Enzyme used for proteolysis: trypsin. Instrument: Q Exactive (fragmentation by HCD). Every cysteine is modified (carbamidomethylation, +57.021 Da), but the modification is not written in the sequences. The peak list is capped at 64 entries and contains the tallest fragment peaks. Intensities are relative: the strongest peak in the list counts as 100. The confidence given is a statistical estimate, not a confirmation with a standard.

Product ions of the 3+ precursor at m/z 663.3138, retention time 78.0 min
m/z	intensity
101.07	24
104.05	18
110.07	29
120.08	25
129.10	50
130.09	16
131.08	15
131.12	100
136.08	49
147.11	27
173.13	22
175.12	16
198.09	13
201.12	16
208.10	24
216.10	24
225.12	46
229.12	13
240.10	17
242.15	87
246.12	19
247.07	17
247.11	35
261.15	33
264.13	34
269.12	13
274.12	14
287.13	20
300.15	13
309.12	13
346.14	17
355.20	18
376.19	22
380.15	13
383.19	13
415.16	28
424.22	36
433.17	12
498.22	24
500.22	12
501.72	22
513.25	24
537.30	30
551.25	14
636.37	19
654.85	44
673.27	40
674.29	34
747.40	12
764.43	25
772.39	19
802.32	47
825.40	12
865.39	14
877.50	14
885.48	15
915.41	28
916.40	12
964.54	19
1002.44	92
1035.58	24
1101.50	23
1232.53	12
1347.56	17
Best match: LQQSAIDMVSLECHNSR
Estimated confidence: 99%
Monoisotopic mass: 1986.9251 Da
Matched intensity: 40%
Bond coverage: 11 of 16
Residues whose order the peaks leave open: L1-Q2, Q3-I6, N15-S16
Labelled peaks:
101.07  Q immonium
104.05  M immonium
110.07  H immonium
175.12  y1
225.12  b2-17
242.15  b2
269.12  int. QSA-18
287.13  int. QSA
300.15  int. AID
376.19  y3
433.17  int. DMVS
501.72  y8(2+)
513.25  y4
551.25  y9(2+)
673.27  y5
674.29  y11(2+)
802.32  y6
865.39  y15-17(2+)
915.41  y7
1002.44  y8
1101.50  y9
1232.53  y10
1347.56  y11